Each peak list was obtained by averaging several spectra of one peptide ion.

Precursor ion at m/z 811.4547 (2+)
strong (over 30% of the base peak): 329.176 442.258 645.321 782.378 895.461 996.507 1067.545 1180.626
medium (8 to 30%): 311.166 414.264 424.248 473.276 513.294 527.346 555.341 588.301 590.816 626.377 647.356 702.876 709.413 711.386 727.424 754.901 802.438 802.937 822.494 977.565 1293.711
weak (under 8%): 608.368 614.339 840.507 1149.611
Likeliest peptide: LSQILATIHGDNLAR (confidence 0.99)
Formula: C70H120N22O22 | Monoisotopic mass: 1620.8948 Da | Intensity explained: 98% | Cleavages seen: 11 of 14 | Residues whose order the peaks leave open: N12-R15
Annotated peaks: y4 (473.276), y5 (588.301), y6 (645.321), y7 (782.378), y8 (895.461), y9 (996.507), y10 (1067.545), y11 (1180.626), y11^2+ (590.816), y12 (1293.711), y12^2+ (647.356), y13^2+ (711.386), y14^2+ (754.901), b3 (329.176), b4 (442.258), b5 (555.341), b6 (626.377), b7 (727.424), b8 (840.507), b9 (977.565), b11 (1149.611), y13-17^2+ (702.876), b3-18 (311.166), b4-18 (424.248), b6-18 (608.368), b7-18 (709.413), b8-18 (822.494), a4 (414.264), a5 (527.346), p-18^2+ (802.438), p-18^2+ 13C (802.937)

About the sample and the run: Taxon: Zea mays. Peptides were fragmented with CID.